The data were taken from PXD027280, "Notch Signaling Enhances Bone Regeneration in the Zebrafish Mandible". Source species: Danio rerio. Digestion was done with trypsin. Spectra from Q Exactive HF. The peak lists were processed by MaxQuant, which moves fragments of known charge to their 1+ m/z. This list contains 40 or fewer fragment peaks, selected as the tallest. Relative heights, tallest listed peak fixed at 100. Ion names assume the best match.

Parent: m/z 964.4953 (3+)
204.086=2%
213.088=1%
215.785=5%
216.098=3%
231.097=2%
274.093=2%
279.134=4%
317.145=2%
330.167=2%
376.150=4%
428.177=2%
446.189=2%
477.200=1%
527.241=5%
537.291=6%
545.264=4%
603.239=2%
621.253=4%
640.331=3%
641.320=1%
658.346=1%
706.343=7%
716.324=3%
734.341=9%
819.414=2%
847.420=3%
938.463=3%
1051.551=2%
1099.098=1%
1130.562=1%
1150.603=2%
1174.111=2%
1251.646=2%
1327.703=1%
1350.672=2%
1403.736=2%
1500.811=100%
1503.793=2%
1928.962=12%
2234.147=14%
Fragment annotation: y4 = 537.291; y7 = 938.463; y8 = 1051.551; y9 = 1150.603; y12 = 1403.736; y13 = 1500.811; y20 = 2234.147; y21^2 = 1174.111; b2 = 216.098; b3 = 317.145; b4 = 446.189; b5 = 545.264; b6 = 658.346; b4-H2O = 428.177; b5-H2O = 527.241; b6-H2O = 640.331; b6-NH3 = 641.320; b25-NH3^2 = 1350.672; TE-H2O internal = 213.088; TE internal = 231.097; TEV internal = 330.167; PYD internal = 376.150; PYDT internal = 477.200; PYDTSG internal = 621.253
Call: TNTEVLPYDTSGIPPGVVIC[+57.0215]QLPQHR
Assignment confidence: 90%
Theoretical neutral mass: 2890.4647 Da; Intensity explained: 74%; Backbone bonds with an ion: 11 of 25; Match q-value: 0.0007; Protein match: F-box only protein 50 (nccrp1, Q568V3); Residues whose order the peaks leave open: T1-N2, P7-I13, P15-V17, C20-L22, P23-R26